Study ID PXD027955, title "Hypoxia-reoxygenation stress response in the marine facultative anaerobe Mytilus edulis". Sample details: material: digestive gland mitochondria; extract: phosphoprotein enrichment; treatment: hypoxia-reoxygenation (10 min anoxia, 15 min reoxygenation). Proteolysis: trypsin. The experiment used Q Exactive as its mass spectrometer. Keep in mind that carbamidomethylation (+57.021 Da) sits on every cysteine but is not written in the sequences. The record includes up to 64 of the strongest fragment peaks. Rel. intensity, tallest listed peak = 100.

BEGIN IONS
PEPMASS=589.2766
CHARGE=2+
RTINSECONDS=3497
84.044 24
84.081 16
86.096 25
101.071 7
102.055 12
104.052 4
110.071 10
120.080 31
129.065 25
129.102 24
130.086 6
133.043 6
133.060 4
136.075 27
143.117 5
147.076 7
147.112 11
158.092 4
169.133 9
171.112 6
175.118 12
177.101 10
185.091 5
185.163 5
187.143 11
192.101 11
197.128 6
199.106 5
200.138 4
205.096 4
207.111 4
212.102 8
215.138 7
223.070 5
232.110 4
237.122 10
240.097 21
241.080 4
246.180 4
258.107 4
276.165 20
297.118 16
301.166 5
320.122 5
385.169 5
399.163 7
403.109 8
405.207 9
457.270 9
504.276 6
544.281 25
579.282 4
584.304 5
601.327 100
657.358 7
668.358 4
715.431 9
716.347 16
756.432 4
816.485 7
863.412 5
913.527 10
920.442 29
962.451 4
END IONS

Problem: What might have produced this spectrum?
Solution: EQGFDPVETR
Confidence: 99%

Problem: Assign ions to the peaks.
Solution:
- imm. E-18, 84.044
- imm. Q, 101.071
- a1, 102.055
- imm. F, 120.080
- y1-17, 158.092
- int. PV-28, 169.133
- y1, 175.118
- int. GF-28, 177.101
- int. PV, 197.128
- int. GF, 205.096
- b2-18, 240.097
- b2-17, 241.080
- b2, 258.107
- y2, 276.165
- b3-18, 297.118
- y5^2, 301.166
- int. GFD, 320.122
- y3, 405.207
- y4, 504.276
- y5-17, 584.304
- y5, 601.327
- y6, 716.347
- y7, 863.412
- y8, 920.442